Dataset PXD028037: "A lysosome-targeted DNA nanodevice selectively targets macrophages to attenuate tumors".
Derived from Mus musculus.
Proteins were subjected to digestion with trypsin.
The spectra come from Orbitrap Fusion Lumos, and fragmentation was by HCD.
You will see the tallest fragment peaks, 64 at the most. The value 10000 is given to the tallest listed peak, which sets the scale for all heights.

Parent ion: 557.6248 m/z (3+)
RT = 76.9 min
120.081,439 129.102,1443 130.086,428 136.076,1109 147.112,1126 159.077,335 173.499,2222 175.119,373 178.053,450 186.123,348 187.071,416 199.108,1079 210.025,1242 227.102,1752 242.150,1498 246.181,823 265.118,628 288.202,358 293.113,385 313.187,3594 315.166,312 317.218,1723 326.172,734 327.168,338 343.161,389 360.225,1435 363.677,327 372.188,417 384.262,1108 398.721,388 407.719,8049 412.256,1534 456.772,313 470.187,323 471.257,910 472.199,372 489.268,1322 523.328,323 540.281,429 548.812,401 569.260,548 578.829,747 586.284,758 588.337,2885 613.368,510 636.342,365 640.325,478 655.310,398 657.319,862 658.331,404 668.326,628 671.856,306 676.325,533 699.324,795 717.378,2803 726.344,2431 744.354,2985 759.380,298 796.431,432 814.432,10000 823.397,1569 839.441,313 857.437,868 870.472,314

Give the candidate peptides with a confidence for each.
GKADVDASLPEVEGGVK
Confidence: near certain, 99%

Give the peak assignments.
120.081 (b3-18^2), 129.102 (y1-18), 130.086 (y1-17), 147.112 (y1), 159.077 (int(AS)), 186.123 (b2), 187.071 (int(AD)), 199.108 (int(PE-28)), 227.102 (int(PE)), 246.181 (y2), 315.166 (int(KAD)), 326.172 (int(PEV)), 343.161 (int(VEGG)), 360.225 (y4), 363.677 (b8-18^2), 372.188 (b4), 407.719 (y8^2), 471.257 (b5), 489.268 (y5), 569.260 (b6-17), 586.284 (b6), 588.337 (y6), 657.319 (b7), 676.325 (b14-17^2), 717.378 (y7), 726.344 (b8-18), 744.354 (b8), 814.432 (y8), 857.437 (b9)

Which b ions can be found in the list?
b2, b4, b5, b6, b7, b8 and b9.

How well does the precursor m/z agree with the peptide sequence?
With a calculated m/z of 557.6247, the error comes to +0.2 ppm.